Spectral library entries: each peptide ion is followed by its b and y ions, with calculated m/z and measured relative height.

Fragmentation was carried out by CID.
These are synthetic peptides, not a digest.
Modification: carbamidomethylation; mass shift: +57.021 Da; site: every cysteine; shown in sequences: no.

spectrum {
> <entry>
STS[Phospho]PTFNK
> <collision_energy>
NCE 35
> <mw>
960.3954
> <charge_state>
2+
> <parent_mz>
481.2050
#MZ, norm. int., annotation
147.113, 4, y1
189.087, 49, b2
261.156, 17, y2
303.666, 2, y5^2+
356.085, 20, b3
387.165, 19, y6^2+
408.224, 13, y3
437.689, 16, y7^2+
453.138, 5, b4
509.272, 5, y4
554.186, 2, b5
606.325, 100, y5
701.254, 4, b6
773.323, 97, y6
815.297, 4, b7
874.371, 1, y7
}

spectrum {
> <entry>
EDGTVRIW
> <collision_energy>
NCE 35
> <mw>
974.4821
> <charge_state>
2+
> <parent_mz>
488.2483
#MZ, norm. int., annotation
205.097, 56, y1
245.077, 7, b2
287.179, 1, y4^2+
302.098, 3, b3
318.181, 38, y2
329.661, 2, b6^2+
337.703, 2, y5^2+
366.214, 5, y6^2+
386.203, 11, b7^2+
403.146, 9, b4
423.727, 4, y7^2+
474.282, 100, y3
502.214, 2, b5
573.351, 40, y4
658.315, 8, b6
674.398, 4, y5
731.420, 10, y6
771.400, 21, b7
846.447, 2, y7
}

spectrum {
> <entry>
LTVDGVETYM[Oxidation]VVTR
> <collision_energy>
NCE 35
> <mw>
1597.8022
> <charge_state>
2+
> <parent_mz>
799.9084
#MZ, norm. int., annotation
276.167, 9, y2
375.235, 9, y3
429.234, 7, b4
474.303, 11, y4
486.256, 3, b5
557.284, 5, y9^2+
585.324, 9, b6
621.339, 18, y5
643.308, 2, y11^2+
692.842, 18, y12^2+
714.367, 7, b7
743.366, 2, y13^2+
784.402, 27, y6
815.415, 2, b8
885.450, 39, y7
978.478, 2, b9
1014.492, 100, y8
1113.561, 9, y9
1125.513, 3, b10
1170.582, 24, y10
1224.582, 3, b11
1285.609, 21, y11
1323.650, 6, b12
1384.678, 3, y12
1424.698, 2, b13
}

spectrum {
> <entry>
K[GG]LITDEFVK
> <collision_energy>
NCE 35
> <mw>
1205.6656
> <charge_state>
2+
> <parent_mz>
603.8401
#MZ, norm. int., annotation
246.181, 6, y2
261.650, 2, y4^2+
343.198, 1, b5^2+
356.229, 27, b2
393.250, 9, y3
407.719, 1, b6^2+
426.229, 2, y7^2+
469.313, 50, b3
481.253, 2, b7^2+
482.771, 1, y8^2+
522.292, 20, y4
530.787, 4, b8^2+
570.361, 10, b4
637.319, 11, y5
685.388, 13, b5
738.367, 66, y6
814.430, 8, b6
851.451, 100, y7
961.499, 10, b7
964.535, 8, y8
1060.567, 20, b8
}

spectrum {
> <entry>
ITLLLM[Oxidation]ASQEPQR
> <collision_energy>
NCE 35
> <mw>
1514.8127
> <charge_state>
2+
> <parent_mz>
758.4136
#MZ, norm. int., annotation
303.178, 2, y2
328.223, 6, b3
400.230, 90, y3
441.307, 13, b4
481.722, 2, y8^2+
529.273, 100, y4
538.264, 6, y9^2+
554.391, 9, b5
594.806, 6, y10^2+
651.348, 13, y11^2+
657.331, 25, y5
701.427, 17, b6
744.363, 44, y6
772.464, 15, b7
815.401, 34, y7
859.496, 14, b8
962.436, 48, y8
987.554, 59, b9
1075.520, 33, y9
1116.597, 78, b10
1188.604, 8, y10
1213.650, 2, b11
1301.688, 2, y11
1341.708, 8, b12
}

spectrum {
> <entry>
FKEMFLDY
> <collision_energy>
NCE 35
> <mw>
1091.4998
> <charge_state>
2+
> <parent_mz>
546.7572
#MZ, norm. int., annotation
182.081, 44, y1
268.630, 2, b4^2+
276.171, 17, b2
297.108, 72, y2
398.707, 2, b6^2+
405.213, 7, b3
410.192, 22, y3
456.220, 54, b7^2+
536.254, 44, b4
557.261, 23, y4
683.322, 40, b5
688.301, 5, y5
796.406, 98, b6
817.344, 21, y6
911.433, 100, b7
945.439, 4, y7
}

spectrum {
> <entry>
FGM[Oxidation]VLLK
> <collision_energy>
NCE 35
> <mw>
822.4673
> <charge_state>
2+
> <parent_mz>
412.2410
#MZ, norm. int., annotation
147.113, 32, y1
205.097, 33, b2
260.197, 37, y2
310.196, 8, y5^2+
338.707, 8, y6^2+
352.133, 21, b3
373.281, 23, y3
451.201, 9, b4
472.349, 39, y4
564.285, 33, b5
619.385, 67, y5
676.406, 100, y6
677.369, 63, b6
}

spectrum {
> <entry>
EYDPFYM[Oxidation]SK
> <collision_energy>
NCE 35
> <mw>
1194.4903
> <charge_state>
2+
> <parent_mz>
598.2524
#MZ, norm. int., annotation
234.145, 7, y2
293.113, 3, b2
381.180, 39, y3
394.686, 100, y6^2+
408.140, 5, b3
452.199, 19, y7^2+
544.244, 32, y4
691.312, 10, y5
788.365, 60, y6
903.392, 18, y7
}